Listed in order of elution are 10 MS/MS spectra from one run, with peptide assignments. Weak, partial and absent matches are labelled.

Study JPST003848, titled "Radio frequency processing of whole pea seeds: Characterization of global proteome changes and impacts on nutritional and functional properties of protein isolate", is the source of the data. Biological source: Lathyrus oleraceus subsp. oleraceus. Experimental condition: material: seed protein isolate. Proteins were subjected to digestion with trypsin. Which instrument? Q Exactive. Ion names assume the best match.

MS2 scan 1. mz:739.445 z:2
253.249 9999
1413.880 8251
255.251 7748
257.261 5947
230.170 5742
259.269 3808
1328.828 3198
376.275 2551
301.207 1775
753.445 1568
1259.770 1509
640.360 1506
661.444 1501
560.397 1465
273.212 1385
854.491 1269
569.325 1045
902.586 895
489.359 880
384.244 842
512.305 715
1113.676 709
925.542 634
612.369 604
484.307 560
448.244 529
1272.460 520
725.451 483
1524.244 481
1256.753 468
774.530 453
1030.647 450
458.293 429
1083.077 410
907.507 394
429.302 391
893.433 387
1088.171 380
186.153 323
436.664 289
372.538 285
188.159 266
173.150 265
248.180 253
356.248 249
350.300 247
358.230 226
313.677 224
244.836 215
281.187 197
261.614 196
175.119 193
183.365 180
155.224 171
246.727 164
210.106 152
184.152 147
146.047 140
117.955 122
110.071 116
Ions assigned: whole tag 230.170, a(1) 273.212, b(1) 301.207, y(1) 376.275, b(2)-CH4SO 384.244, b(2) 448.244, y(2) 489.359, b(3)-CH4SO 512.305, y(3) 560.397, b(4)-CH4SO 569.325, b(5)-CH4SO 640.360, y(4) 661.444, b(6)-CH4SO 753.445, y(5) 774.530, b(7)-CH4SO 854.491, y(7) 902.586, y(8) 1030.647, y(9)-CH4SO 1113.676
Assignment: [+229.1629]-AM[+15.9949]QGALTAIK[+229.1629]
Match confidence: near certain
Modified residues: a TMT 6/10/11-plex tag on the N-terminus, oxidation on M2 and a TMT 6/10/11-plex tag on K10
Backbone bonds with an ion: 8 of 9
Observed mass: 1476.875 Da
Stretches of unproven order: G4-A5

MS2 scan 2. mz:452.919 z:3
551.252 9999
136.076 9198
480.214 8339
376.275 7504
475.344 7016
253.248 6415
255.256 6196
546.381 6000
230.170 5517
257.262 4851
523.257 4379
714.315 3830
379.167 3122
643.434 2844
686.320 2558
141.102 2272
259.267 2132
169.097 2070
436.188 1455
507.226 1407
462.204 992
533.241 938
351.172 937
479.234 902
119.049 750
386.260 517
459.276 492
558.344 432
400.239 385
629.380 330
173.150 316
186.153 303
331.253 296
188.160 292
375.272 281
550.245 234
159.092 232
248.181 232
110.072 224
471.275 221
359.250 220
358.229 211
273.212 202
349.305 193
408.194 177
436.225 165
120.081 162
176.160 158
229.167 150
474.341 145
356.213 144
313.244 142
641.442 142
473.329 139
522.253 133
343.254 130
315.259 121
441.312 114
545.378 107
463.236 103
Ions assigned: imm. Y 136.076, internal PA-CO 141.102, internal PA 169.097, whole tag 230.170, a(1) 351.172, y(1)-NH3 359.250, y(1) 376.275, b(1) 379.167, b(2)-H2O 462.204, y(2) 475.344, b(2) 480.214, a(3) 523.257, b(3)-H2O 533.241, y(3) 546.381, b(3) 551.252, y(4) 643.434, a(4) 686.320, b(4) 714.315
Assignment: [+229.1629]-C[+45.9877]TAYPAVK[+229.1629]
Match confidence: very likely
Observed mass: 1355.735 Da

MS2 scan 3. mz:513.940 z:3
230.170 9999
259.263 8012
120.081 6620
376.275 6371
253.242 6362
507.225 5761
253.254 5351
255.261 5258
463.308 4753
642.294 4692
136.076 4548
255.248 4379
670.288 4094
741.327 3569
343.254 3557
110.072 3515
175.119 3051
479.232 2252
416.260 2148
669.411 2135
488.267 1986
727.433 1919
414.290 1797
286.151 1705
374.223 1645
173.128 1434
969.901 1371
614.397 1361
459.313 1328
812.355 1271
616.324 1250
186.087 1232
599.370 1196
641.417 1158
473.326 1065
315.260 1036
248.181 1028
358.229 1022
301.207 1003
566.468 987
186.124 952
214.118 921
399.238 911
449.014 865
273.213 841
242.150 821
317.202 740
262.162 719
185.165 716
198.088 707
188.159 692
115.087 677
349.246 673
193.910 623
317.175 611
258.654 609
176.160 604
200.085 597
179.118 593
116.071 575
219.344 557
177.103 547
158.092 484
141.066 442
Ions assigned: imm. Y 136.076, y(1)-NH3 158.092, y(1) 175.119, whole tag 230.170, a(1) 273.213, y(2)-NH3 286.151, b(1) 301.207, b(2) 358.229, y(3)-NH3 399.238, y(3) 416.260, a(3) 479.232, b(3) 507.225, y(5) 614.397, a(4) 642.294, b(4) 670.288, b(5) 741.327, b(6) 812.355
Assignment: [+229.1629]-AGC[+45.9877]YAANVVIQR
Match confidence: very likely
Observed mass: 1538.798 Da

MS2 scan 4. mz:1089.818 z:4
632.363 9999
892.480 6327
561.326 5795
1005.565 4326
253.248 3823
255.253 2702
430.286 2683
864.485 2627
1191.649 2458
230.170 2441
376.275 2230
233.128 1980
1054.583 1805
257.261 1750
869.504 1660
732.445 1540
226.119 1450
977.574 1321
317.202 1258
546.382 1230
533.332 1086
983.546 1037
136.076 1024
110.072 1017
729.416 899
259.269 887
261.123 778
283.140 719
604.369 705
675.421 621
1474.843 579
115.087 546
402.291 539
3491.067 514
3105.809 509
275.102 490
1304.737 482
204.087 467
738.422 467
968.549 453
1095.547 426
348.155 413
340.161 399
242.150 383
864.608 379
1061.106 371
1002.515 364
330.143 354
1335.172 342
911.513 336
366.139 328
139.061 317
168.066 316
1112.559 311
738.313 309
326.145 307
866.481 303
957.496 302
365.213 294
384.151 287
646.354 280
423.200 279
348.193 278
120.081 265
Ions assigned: imm. H 110.072, imm. Y 136.076, internal PQ 226.119, whole tag 230.170, internal PY-CO 233.128, internal GAL 242.150, internal PY 261.123, internal PQG 283.140, b(1) 317.202, internal SPY-H2O 330.143, internal PQGG 340.161, internal SPY 348.155, internal ALY 348.193, y(1) 376.275, a(2) 402.291, b(2) 430.286, a(3) 533.332, y(3) 546.382, b(3) 561.326, a(4) 604.369, b(4) 632.363, y(4) 675.421, b(5) 729.416, y(5) 732.445, a(6) 864.485, y(6) 869.504, b(6) 892.480, y(15)(2+) 911.513, a(7) 977.574, y(7) 983.546, b(7) 1005.565, y(8) 1054.583, y(9) 1191.649, y(10) 1304.737, y(12) 1474.843
Assignment: [+229.1629]-SLMAPYLPQGGTGGGGSPYSEGGALYALGLIHANHGEGIK[+229.1629]
Match confidence: very likely
Modified residues: a TMT 6/10/11-plex tag on the N-terminus and a TMT 6/10/11-plex tag on K40
Backbone bonds with an ion: 18 of 39
Observed mass: 4355.243 Da
Stretches of unproven order: P8-L25, Y26-L28, G29-L30, G38-I39

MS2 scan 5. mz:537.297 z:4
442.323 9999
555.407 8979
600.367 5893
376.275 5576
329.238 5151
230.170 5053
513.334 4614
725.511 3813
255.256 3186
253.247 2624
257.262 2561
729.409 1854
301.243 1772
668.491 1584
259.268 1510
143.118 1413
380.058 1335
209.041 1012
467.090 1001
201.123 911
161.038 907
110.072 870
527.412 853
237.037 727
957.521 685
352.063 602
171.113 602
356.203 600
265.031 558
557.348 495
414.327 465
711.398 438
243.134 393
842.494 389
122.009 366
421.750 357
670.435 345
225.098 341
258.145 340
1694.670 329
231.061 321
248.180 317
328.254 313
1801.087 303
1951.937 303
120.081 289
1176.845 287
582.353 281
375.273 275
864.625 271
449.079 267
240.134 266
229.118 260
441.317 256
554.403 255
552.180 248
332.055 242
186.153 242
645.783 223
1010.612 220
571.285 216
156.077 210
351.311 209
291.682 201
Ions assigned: imm. H 110.072, internal LG-CO 143.118, internal LG 171.113, internal LS 201.123, internal SC[+45.9877]-CO 209.041, internal SH 225.098, internal DL 229.118, whole tag 230.170, internal DD 231.061, internal SC[+45.9877] 237.037, internal GLS-H2O 240.134, internal LE 243.134, internal GLS 258.145, internal C[+45.9877]D 265.031, y(3)-H2O(2+) 291.682, a(1) 301.243, b(1) 329.238, internal SC[+45.9877]D 352.063, y(4)-H2O(2+) 356.203, y(1) 376.275, internal C[+45.9877]DD 380.058, a(2) 414.327, y(5)(2+) 421.750, b(2) 442.323, internal SC[+45.9877]DD 467.090, y(2) 513.334, a(3) 527.412, b(3) 555.407, y(3)-H2O 582.353, y(3) 600.367, y(9)-H2O(2+) 645.783, b(4) 668.491, y(4)-H2O 711.398, b(5) 725.511, y(4) 729.409, y(5) 842.494, y(6) 957.521
Assignment: [+229.1629]-VLLLGLSC[+45.9877]DDLESHK[+229.1629]
Match confidence: very likely
Observed mass: 2145.159 Da

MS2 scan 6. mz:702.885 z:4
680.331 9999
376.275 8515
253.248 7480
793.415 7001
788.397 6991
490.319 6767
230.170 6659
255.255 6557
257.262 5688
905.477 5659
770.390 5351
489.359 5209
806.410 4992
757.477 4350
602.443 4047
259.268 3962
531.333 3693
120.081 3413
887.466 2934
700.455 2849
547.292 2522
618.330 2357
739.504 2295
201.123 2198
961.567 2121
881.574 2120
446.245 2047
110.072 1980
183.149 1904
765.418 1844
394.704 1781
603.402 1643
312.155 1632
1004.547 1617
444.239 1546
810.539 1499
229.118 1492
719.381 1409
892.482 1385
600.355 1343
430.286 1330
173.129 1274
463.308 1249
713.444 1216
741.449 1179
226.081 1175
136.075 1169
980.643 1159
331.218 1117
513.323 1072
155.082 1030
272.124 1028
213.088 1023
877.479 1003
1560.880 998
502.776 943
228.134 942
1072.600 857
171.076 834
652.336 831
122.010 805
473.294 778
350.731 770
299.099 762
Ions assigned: imm. H 110.072, imm. Y 136.075, whole tag 230.170, b(1) 331.218, y(1) 376.275, b(2) 430.286, y(2) 489.359, b(3)-H2O 513.323, b(3) 531.333, y(3) 602.443, a(4) 652.336, b(4) 680.331, y(4) 739.504, a(5) 765.418, b(5) 793.415, y(5) 810.539, y(6) 881.574, b(6) 892.482, y(7) 980.643
Assignment: [+229.1629]-TVTC[+45.9877]LVENLDNSYTVAAHLIK[+229.1629]
Match confidence: very likely
Observed mass: 2807.511 Da

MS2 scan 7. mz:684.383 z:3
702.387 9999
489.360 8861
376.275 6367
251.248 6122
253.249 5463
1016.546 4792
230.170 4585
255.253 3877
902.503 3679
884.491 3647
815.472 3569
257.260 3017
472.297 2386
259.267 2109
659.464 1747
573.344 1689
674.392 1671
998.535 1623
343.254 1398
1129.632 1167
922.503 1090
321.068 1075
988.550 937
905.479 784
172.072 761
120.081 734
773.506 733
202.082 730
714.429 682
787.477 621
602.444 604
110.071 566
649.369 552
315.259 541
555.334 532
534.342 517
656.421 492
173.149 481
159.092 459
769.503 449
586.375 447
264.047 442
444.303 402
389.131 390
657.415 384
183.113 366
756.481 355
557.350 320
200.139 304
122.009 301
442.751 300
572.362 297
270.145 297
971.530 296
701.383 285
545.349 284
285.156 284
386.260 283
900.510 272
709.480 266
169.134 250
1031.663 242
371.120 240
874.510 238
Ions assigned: internal NG 172.072, internal SN 202.082, whole tag 230.170, internal C[+45.9877]N 264.047, internal NGI 285.156, a(1) 315.259, internal C[+45.9877]NG 321.068, b(1) 343.254, y(1) 376.275, a(2) 444.303, b(2) 472.297, y(2) 489.360, a(3) 545.349, b(3)-H2O 555.334, b(3) 573.344, y(3) 602.444, y(4) 659.464, a(4) 674.392, b(4) 702.387, y(5)-NH3 756.481, y(5) 773.506, a(5) 787.477, b(5) 815.472, a(6) 874.510, b(6)-H2O 884.491, b(6) 902.503, y(6)-NH3 905.479, y(6) 922.503, a(7) 988.550, b(7)-H2O 998.535, b(7) 1016.546, b(8) 1129.632
Assignment: [+229.1629]-IETELSNIC[+45.9877]NGILK[+229.1629]
Match confidence: very likely
Observed mass: 2050.127 Da

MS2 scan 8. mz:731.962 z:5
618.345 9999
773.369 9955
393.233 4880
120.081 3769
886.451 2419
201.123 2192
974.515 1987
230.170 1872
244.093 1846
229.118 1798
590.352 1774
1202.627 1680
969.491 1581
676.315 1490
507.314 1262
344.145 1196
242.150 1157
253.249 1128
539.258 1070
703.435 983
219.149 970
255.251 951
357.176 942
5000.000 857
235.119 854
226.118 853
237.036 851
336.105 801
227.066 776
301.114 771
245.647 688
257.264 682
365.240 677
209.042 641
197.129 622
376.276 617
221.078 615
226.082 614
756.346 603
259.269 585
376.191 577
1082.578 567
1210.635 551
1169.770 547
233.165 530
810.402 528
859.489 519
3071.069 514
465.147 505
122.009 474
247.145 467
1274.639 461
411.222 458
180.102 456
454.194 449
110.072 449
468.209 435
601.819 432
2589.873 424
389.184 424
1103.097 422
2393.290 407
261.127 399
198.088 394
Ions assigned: imm. H 110.072, imm. F 120.081, internal DL-CO 201.123, internal SC[+45.9877]-CO 209.042, internal FV-CO 219.149, internal PQ 226.118, internal DL 229.118, whole tag 230.170, internal PH 235.119, internal SC[+45.9877] 237.036, internal QL 242.150, internal QD 244.093, internal FV 247.145, y(4)-H2O(2+) 261.127, internal NEG 301.114, internal VSC[+45.9877] 336.105, internal DLD 344.145, internal LQD 357.176, a(1) 365.240, y(3) 376.191, internal GALM[+15.9949] 389.184, b(1) 393.233, internal SC[+45.9877]VE 465.147, y(4) 539.258, a(3) 590.352, b(3) 618.345, y(5) 676.315, y(6)-NH3 756.346, y(6) 773.369, b(5) 859.489, y(7) 886.451, y(8)-CH4SO 969.491, b(6) 974.515, y(9)-CH4SO 1082.578, b(8) 1202.627, y(11)-CH4SO 1210.635, y(11) 1274.639
Assignment: [+229.1629]-YPQLQDLDLFVSC[+45.9877]VEINEGALM[+15.9949]LPHYNSR
Match confidence: very likely
Observed mass: 3654.774 Da

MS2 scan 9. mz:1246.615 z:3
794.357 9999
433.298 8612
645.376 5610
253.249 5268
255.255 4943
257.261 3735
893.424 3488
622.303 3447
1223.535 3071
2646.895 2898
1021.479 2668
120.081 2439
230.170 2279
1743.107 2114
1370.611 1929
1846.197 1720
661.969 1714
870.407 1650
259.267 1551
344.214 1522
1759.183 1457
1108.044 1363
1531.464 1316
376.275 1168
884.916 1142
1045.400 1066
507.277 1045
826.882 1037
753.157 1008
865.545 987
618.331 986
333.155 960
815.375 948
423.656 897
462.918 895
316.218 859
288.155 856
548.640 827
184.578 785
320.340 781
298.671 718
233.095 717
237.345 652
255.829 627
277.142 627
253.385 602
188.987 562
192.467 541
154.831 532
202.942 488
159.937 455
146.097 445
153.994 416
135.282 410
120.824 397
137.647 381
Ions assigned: imm. F 120.081, whole tag 230.170, internal MT 233.095, internal TSV 288.155, a(1) 316.218, internal QGF 333.155, b(1) 344.214, y(1) 376.275, y(2) 433.298, b(2) 507.277, b(3) 622.303, y(4) 645.376, b(5) 794.357, b(6) 893.424, b(7) 1021.479, b(9) 1223.535, b(10) 1370.611
Assignment: [+229.1629]-NYDGDVQSDFLAQGFGSLGLMTSVLVC[+45.9877]PDGK[+229.1629]
Match confidence: very likely
Observed mass: 3736.823 Da

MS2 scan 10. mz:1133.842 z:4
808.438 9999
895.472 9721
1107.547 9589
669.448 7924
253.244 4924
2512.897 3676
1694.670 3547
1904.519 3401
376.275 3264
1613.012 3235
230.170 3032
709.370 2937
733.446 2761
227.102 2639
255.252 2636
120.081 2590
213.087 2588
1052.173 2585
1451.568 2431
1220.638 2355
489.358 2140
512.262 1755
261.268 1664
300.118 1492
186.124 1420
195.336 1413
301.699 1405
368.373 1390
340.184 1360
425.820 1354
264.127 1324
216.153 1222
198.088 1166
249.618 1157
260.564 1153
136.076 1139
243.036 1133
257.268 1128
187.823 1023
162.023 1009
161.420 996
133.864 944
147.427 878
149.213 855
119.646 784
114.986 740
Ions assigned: imm. F 120.081, imm. Y 136.076, whole tag 230.170, internal SPD 300.118, internal PEL 340.184, y(1) 376.275, y(2) 489.358, y(4)-CH4SO 669.448, b(5) 709.370, y(4) 733.446, b(6) 808.438, b(7) 895.472, b(9) 1107.547, b(10) 1220.638
Assignment: [+229.1629]-AGTSYVSPDLVNVQSFFESVIVPELQSQDVNGYPM[+15.9949]LK[+229.1629]
Match confidence: toss-up
Observed mass: 4531.339 Da